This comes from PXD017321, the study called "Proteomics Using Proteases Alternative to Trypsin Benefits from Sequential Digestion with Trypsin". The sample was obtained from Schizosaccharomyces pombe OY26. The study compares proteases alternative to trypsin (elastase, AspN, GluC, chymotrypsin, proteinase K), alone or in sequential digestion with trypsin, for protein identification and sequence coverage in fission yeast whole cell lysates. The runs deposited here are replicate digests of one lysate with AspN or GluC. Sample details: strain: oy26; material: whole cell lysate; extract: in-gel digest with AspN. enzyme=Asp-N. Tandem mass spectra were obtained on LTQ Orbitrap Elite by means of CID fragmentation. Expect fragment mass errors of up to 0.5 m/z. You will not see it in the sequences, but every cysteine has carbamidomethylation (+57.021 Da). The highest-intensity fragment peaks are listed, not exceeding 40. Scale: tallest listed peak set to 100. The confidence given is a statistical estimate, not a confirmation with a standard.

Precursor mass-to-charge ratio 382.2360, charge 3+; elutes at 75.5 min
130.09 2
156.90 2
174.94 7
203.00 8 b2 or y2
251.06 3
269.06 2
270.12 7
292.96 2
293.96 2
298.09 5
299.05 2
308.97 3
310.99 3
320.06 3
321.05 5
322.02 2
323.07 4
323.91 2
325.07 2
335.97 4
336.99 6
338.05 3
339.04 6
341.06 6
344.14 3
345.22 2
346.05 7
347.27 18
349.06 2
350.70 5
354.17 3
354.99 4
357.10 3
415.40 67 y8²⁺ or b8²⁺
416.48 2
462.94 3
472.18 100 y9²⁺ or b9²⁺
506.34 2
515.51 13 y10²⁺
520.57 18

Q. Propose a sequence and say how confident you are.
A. DSLSAVKKLAL
Probability correct: 0.98

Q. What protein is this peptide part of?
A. Multifunctional protein ura1 (ura1, Q09794), residues 1587 to 1597.

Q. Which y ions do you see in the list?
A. y10.

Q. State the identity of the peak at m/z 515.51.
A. The ion y10²⁺ gives the peak at m/z 515.51; it corresponds to the last 10 residues (SLSAVKKLAL), charge 2+.